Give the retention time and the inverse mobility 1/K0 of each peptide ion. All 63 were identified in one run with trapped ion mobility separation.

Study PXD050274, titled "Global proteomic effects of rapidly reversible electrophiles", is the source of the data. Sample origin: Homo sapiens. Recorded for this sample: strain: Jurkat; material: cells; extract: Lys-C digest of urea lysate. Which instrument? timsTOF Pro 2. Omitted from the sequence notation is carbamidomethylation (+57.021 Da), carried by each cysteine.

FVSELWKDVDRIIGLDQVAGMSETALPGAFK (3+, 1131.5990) RT 53.1 min; 1/K0 = 1.112
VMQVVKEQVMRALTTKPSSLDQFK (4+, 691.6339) RT 36.5 min; 1/K0 = 0.902
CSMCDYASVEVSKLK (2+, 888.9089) RT 30.7 min; 1/K0 = 1.120
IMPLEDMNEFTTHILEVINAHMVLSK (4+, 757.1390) RT 56.6 min; 1/K0 = 0.966
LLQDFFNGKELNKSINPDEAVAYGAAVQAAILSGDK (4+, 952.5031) RT 48.8 min; 1/K0 = 1.180
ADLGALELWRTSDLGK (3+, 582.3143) RT 39.6 min; 1/K0 = 0.808
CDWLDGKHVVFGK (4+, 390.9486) RT 30.8 min; 1/K0 = 0.736
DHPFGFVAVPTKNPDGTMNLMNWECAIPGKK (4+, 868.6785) RT 41.3 min; 1/K0 = 1.062
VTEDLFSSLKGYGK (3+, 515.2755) RT 34.3 min; 1/K0 = 0.842
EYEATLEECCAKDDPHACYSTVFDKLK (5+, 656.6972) RT 31.5 min; 1/K0 = 0.925
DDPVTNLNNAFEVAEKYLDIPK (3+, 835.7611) RT 53.3 min; 1/K0 = 1.039
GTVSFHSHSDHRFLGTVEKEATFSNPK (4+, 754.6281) RT 25.5 min; 1/K0 = 0.981
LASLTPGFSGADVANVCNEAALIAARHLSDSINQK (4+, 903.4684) RT 43.2 min; 1/K0 = 1.099
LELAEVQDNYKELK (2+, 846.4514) RT 30.1 min; 1/K0 = 1.116
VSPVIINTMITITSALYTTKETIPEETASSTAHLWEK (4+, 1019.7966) RT 54.8 min; 1/K0 = 1.172
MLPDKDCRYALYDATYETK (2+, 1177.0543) RT 28.2 min; 1/K0 = 1.212
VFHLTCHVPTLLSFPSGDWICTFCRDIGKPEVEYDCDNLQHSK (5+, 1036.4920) RT 44.6 min; 1/K0 = 1.165
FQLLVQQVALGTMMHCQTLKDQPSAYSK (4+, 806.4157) RT 40.8 min; 1/K0 = 0.989
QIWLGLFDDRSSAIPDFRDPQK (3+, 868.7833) RT 42.6 min; 1/K0 = 1.067
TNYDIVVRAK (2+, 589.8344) RT 23.1 min; 1/K0 = 0.928
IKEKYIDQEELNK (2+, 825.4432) RT 20.2 min; 1/K0 = 1.059
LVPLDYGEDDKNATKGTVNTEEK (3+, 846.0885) RT 24.9 min; 1/K0 = 1.030
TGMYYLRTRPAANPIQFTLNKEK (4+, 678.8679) RT 31.2 min; 1/K0 = 0.956
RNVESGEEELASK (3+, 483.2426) RT 17.3 min; 1/K0 = 0.795
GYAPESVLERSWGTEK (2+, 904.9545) RT 31.9 min; 1/K0 = 1.150
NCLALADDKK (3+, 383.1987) RT 18.7 min; 1/K0 = 0.708
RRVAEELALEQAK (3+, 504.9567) RT 21.3 min; 1/K0 = 0.824
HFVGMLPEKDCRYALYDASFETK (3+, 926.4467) RT 32.8 min; 1/K0 = 1.025
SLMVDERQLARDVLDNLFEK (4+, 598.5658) RT 48.2 min; 1/K0 = 0.811
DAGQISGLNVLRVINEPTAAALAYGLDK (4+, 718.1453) RT 49.1 min; 1/K0 = 0.952
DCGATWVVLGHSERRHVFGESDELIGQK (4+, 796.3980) RT 31.9 min; 1/K0 = 0.926
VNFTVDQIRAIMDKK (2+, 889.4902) RT 36.0 min; 1/K0 = 1.129
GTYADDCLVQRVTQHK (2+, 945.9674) RT 25.8 min; 1/K0 = 1.174
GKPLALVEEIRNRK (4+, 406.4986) RT 25.7 min; 1/K0 = 0.711
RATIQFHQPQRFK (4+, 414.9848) RT 20.1 min; 1/K0 = 0.744
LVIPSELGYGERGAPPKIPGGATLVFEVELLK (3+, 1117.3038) RT 46.5 min; 1/K0 = 1.205
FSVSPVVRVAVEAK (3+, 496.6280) RT 32.0 min; 1/K0 = 0.855
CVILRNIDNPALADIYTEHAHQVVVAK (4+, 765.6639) RT 34.8 min; 1/K0 = 0.992
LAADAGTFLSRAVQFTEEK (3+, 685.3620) RT 41.7 min; 1/K0 = 0.953
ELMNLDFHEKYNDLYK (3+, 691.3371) RT 33.8 min; 1/K0 = 0.915
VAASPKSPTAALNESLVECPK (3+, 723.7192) RT 28.8 min; 1/K0 = 1.048
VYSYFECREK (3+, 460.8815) RT 23.3 min; 1/K0 = 0.776
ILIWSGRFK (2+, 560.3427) RT 33.1 min; 1/K0 = 0.921
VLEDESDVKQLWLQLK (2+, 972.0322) RT 39.8 min; 1/K0 = 1.229
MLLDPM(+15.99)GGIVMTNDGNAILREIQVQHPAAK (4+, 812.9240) RT 42.0 min; 1/K0 = 1.050
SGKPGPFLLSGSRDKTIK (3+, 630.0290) RT 22.6 min; 1/K0 = 0.935
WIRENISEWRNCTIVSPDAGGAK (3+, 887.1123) RT 31.8 min; 1/K0 = 0.984
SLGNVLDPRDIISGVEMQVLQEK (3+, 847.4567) RT 51.4 min; 1/K0 = 1.086
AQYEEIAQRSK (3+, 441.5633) RT 18.0 min; 1/K0 = 0.725
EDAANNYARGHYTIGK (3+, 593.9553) RT 20.2 min; 1/K0 = 0.853
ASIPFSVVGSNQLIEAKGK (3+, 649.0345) RT 35.6 min; 1/K0 = 0.931
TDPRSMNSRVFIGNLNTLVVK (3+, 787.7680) RT 36.6 min; 1/K0 = 0.950
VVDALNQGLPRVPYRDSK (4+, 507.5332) RT 28.5 min; 1/K0 = 0.826
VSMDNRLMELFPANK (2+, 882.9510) RT 38.4 min; 1/K0 = 1.118
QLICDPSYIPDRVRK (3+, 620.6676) RT 26.9 min; 1/K0 = 0.829
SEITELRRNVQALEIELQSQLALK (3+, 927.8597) RT 48.8 min; 1/K0 = 1.033
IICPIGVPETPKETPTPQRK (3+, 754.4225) RT 26.7 min; 1/K0 = 0.964
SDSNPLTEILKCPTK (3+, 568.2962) RT 35.7 min; 1/K0 = 0.831
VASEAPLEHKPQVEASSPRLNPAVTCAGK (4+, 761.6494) RT 24.3 min; 1/K0 = 1.016
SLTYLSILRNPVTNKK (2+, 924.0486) RT 34.0 min; 1/K0 = 1.196
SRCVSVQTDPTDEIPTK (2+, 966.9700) RT 23.9 min; 1/K0 = 1.125
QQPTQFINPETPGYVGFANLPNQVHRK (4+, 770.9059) RT 35.3 min; 1/K0 = 1.058
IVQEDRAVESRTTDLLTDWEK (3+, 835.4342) RT 34.5 min; 1/K0 = 1.008